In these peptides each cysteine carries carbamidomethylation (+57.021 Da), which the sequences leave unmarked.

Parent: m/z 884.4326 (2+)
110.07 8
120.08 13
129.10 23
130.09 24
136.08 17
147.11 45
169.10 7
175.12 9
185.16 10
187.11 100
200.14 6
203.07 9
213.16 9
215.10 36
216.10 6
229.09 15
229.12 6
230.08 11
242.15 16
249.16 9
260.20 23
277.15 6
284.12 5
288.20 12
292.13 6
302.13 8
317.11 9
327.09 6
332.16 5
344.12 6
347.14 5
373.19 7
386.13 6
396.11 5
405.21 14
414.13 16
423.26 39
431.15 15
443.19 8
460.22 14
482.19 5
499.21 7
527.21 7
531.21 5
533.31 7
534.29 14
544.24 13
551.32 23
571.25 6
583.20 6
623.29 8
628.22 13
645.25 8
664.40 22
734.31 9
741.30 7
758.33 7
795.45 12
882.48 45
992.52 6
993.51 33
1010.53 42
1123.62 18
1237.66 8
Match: DVSDNNIQSMLQYIK
Probability: 99%
Chemical formula: C75H122N20O27S
Calculated mass: 1766.8509 Da
Precursor mass error: -0.1 ppm
Bonds covered: 12 of 14
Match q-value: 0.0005
Precursor neutral mass: 1766.851 Da
Fragment ions:
  147.11 y1+
  260.20 y2+
  423.26 y3+
  551.32 y4+
  664.40 y5+
  795.45 y6+
  882.48 y7+
  1010.53 y8+
  1123.62 y9+
  1237.66 y10+
  215.10 b2+
  302.13 b3+
  531.21 b5+
  645.25 b6+
  758.33 b7+
  129.10 y1-H2O+
  130.09 y1-NH3+
  533.31 y4-H2O+
  534.29 y4-NH3+
  992.52 y8-H2O+
  993.51 y8-NH3+
  284.12 b3-H2O+
  628.22 b6-NH3+
  741.30 b7-NH3+
  187.11 a2+
  203.07 internal-SD
  216.10 internal-QS
  229.09 internal-NN
  230.08 internal-DN
  242.15 internal-IQ
  249.16 internal-YI-CO
  277.15 internal-YI
  292.13 internal-QY
  317.11 internal-SDN
  332.16 internal-SML
  344.12 internal-DNN
  347.14 internal-QSM
  373.19 internal-MLQ
  405.21 internal-LQY
  431.15 internal-SDNN
  460.22 internal-IQSM
  136.08 imm. Y

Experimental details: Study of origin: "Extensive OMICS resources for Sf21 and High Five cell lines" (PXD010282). The study's record names Spodoptera frugiperda and Trichoplusia ni. Recorded for this sample: strain: Sf21; material: cells; extract: tryptic peptides, high pH reversed-phase prefractionated; method: MaxQuant Andromeda peak list, HCD FTMS. The protease here was trypsin. Where isotope peaks gave a fragment's charge, it was converted to its singly charged m/z.